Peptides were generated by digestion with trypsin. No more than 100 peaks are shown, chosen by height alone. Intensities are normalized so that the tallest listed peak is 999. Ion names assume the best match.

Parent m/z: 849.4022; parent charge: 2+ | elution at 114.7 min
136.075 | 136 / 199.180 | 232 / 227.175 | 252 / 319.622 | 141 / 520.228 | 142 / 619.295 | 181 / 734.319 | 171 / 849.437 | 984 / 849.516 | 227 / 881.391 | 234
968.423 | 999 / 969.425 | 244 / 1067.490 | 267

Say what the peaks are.
199.18 -> a2; 227.18 -> b2; 520.23 -> y4; 619.30 -> y5; 734.32 -> y6; 881.39 -> y7; 968.42 -> y8; 969.43 -> y8 13C; 1067.49 -> y9

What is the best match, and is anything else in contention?
LLADAM(+15.99)VSFDVNC(+57.02)AR (0.99)

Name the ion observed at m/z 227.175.
m/z 227.175 is assigned as b2, that is, the first 2 residues (LL), charge 1+.

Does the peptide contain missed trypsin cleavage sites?
Count: 0.